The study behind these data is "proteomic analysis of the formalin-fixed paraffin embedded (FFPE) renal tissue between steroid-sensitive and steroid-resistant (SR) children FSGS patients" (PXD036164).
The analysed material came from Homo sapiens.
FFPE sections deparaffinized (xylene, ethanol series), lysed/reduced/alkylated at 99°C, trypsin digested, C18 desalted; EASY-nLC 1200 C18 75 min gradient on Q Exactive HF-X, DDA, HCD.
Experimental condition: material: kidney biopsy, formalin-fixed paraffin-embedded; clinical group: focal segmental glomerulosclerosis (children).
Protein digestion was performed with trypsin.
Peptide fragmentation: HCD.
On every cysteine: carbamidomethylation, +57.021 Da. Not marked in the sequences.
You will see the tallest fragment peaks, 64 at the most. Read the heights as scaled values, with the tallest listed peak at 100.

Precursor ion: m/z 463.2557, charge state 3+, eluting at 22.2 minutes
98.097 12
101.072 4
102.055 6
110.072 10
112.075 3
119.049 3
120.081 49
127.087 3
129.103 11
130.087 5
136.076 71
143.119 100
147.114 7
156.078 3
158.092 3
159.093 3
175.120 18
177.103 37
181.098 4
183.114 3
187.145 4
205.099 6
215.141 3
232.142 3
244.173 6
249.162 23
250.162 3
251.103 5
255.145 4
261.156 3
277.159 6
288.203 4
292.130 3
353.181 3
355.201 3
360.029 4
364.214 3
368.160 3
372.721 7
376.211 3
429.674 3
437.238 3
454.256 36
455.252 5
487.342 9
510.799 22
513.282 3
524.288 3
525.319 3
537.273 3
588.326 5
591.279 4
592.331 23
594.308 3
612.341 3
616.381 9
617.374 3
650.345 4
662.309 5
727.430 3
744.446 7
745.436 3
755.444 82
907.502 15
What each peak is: y1 175.120, y4 487.342, y4^2 244.173, y5 616.381, y6 744.446, y6^2 372.721, y7 907.502, y7^2 454.256, y8^2 510.799, y9^2 592.331, b2 205.099, b3 368.160, y1-NH3 158.092, y6-NH3^2 364.214, a2 177.103, int. YI-CO 249.162, int. YI 277.159, int. YQ 292.130, imm. Q 101.072, imm. E 102.055, imm. F 120.081, imm. Y 136.076
Best hit: GFYIYQEGVK[Dimethyl]R
Certainty: 85%
PTMs: dimethylation on K10 | Theoretical neutral mass: 1386.7296 Da | Bond coverage: 7 of 10 | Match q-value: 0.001 | Species: Homo sapiens | Precursor neutral mass: 1386.745 Da | Order not fixed by the main ion series: G1-F2, G8-K10